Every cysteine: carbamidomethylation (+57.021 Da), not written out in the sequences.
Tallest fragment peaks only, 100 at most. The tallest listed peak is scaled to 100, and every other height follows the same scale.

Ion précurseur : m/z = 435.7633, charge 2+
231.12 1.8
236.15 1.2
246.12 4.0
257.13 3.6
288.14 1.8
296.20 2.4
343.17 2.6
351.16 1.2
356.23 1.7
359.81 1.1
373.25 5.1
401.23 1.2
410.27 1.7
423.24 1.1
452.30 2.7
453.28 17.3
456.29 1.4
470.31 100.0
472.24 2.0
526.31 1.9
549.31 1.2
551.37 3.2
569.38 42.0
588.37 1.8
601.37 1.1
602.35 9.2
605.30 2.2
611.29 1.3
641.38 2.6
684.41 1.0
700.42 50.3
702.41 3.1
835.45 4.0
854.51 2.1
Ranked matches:
  GLMVPVVR (confidence 99%)
Theoretical neutral mass: 869.5157 Da; Precursor error: -4.2 ppm; Intensity explained: 80%; Bonds covered: 4 of 7; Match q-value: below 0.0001; Precursor neutral mass: 869.512 Da; Stretches of unproven order: G1-L2, V6-R8
Annotation: 373.25 (y3); 470.31 (y4); 569.38 (y5); 700.42 (y6); 401.23 (b4); 356.23 (y3-NH3); 452.30 (y4-H2O); 453.28 (y4-NH3); 231.12 (int(MV)); 296.20 (int(VPV))

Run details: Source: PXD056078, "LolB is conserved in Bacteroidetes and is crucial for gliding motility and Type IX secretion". In terms of species, the sample is from Flavobacterium johnsoniae. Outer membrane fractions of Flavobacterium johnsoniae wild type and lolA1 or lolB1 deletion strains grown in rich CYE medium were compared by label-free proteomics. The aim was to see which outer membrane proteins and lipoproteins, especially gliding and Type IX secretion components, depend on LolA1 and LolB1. The digestion used trypsin. Acquired on timsTOF Pro.